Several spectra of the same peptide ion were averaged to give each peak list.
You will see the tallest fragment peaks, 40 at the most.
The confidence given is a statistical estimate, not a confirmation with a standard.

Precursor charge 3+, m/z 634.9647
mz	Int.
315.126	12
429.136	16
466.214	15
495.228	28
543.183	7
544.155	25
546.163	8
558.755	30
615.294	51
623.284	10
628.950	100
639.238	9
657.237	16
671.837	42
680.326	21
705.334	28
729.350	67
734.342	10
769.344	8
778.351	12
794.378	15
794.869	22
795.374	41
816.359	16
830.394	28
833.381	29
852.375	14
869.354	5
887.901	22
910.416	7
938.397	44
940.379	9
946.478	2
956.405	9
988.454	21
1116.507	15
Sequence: QDAMDLLQGHNMTSVSR [0.99]
Mods: none
Formula: C76H127N25O28S2
Bond coverage: 11 of 16
Annotation:
628.950 → parent-H2O 3+
729.350 → y13 2+
615.294 → y11 2+
671.837 → y12 2+
795.374 → y14 2+ isotope
558.755 → y10 2+
830.394 → y15 2+
544.155 → b5-NH3
887.901 → y16 2+
794.869 → y14 2+
988.454 → y9
680.326 → y6
429.136 → b4-NH3
657.237 → b6-NH3
794.378 → y7
1116.507 → y10
466.214 → y8 2+
315.126 → b3
769.344 → b7-H2O
543.183 → b5-H2O

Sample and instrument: Organism(s): Zea mays. The fragmentation method was CID.